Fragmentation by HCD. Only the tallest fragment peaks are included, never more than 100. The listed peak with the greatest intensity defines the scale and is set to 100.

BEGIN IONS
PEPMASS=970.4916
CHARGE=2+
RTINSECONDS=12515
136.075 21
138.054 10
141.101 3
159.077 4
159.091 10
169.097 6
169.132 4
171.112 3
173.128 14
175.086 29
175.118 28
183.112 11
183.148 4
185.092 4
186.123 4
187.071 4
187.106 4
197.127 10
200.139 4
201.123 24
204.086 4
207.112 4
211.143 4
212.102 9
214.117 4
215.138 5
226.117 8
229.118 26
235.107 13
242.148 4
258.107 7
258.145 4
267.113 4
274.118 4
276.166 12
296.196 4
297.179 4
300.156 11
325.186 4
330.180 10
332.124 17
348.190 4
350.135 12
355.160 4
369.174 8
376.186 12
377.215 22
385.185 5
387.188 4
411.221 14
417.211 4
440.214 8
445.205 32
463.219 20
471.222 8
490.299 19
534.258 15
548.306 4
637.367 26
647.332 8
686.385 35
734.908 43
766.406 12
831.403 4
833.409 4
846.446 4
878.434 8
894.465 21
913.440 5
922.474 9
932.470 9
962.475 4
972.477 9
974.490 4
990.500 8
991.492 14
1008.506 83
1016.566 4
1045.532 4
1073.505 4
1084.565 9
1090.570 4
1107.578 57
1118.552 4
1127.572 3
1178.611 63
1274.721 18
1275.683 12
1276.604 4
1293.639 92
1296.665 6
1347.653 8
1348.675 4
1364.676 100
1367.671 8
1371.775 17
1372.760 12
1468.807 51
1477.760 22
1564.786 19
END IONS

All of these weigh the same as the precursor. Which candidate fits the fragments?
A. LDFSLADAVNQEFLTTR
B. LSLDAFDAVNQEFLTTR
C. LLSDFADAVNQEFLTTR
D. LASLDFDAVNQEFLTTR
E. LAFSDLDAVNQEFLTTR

LDFSLADAVNQEFLTTR, labeled A.

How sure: 99%
Explained peaks: {"1364.676": "y12+", "1293.639": "y11+", "1008.506": "y8+", "1178.611": "y10+", "1107.578": "y9+", "445.205": "b4-H2O+", "175.118": "y1+", "229.118": "b2+", "637.367": "y5+", "201.123": "a2+", "377.215": "y3+", "1477.760": "y13+", "894.465": "y7+", "463.219": "b4+", "490.299": "y4+", "1564.786": "y14+", "332.124": "DFS-H2O internal", "991.492": "y8-NH3+", "235.107": "FS internal", "766.406": "y6+", "276.166": "y2+", "350.135": "DFS internal", "376.186": "b3+", "300.156": "LAD internal", "197.127": "LT-H2O internal", "932.470": "b9+", "471.222": "VNQE internal", "1347.653": "y12-NH3+", "647.332": "b6+", "990.500": "y8-H2O+", "258.107": "QE internal", "215.138": "LT internal", "387.188": "SLAD internal", "186.123": "VN-CO internal", "348.190": "a3+", "1276.604": "y11-NH3+", "187.071": "AD internal", "833.409": "b8+", "159.077": "AD-CO internal", "207.112": "FS-CO internal", "214.117": "VN internal", "171.112": "AV internal"}